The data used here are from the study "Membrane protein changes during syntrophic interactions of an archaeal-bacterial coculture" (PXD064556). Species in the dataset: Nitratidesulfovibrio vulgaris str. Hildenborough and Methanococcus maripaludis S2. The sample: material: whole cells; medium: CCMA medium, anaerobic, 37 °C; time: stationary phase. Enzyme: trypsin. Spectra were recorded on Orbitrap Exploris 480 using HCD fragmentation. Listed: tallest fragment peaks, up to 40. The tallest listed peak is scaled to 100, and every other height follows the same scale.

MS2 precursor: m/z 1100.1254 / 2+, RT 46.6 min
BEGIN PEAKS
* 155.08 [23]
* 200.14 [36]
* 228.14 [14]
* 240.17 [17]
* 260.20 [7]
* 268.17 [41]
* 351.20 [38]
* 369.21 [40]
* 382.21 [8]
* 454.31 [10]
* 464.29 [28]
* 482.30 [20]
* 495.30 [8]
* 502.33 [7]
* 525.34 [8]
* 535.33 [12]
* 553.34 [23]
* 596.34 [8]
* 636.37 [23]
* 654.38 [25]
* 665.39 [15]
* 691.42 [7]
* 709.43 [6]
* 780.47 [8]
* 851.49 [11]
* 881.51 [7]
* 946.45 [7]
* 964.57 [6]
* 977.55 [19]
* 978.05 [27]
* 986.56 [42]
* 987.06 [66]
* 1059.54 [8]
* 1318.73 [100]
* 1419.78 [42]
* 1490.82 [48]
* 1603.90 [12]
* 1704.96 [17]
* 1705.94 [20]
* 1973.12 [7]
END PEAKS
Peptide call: NIPGITIATPEQLSVYEILK, 99%
PTMs: none
Theoretical neutral mass: 2198.2198 Da
Intensity explained: 77%
From protein: Large ribosomal subunit protein uL4 (rplD, Q72CH9)
Species: Nitratidesulfovibrio vulgaris
Fragment matches:
BEGIN PEAKS
* 155.08 [23] "internal PG"
* 200.14 [36] "a2+"
* 228.14 [14] "b2+"
* 240.17 [17] "?"
* 260.20 [7] "y2+"
* 268.17 [41] "internal IPG"
* 351.20 [38] "?"
* 369.21 [40] "internal PGIT"
* 382.21 [8] "b4+"
* 454.31 [10] "?"
* 464.29 [28] "?"
* 482.30 [20] "internal PGITI"
* 495.30 [8] "b5+"
* 502.33 [7] "y4+"
* 525.34 [8] "?"
* 535.33 [12] "?"
* 553.34 [23] "internal PGITIA"
* 596.34 [8] "b6+"
* 636.37 [23] "?"
* 654.38 [25] "?"
* 665.39 [15] "y5+"
* 691.42 [7] "b7-H2O+"
* 709.43 [6] "b7+"
* 780.47 [8] "b8+"
* 851.49 [11] "y7+"
* 881.51 [7] "b9+"
* 946.45 [7] "?"
* 964.57 [6] "y8+"
* 977.55 [19] "y18-H2O++"
* 978.05 [27] "y18-H2O++ iso1"
* 986.56 [42] "y18++"
* 987.06 [66] "y18++ iso1"
* 1059.54 [8] "?"
* 1318.73 [100] "y11+"
* 1419.78 [42] "y12+"
* 1490.82 [48] "y13+"
* 1603.90 [12] "y14+"
* 1704.96 [17] "y15+"
* 1705.94 [20] "?"
* 1973.12 [7] "?"
END PEAKS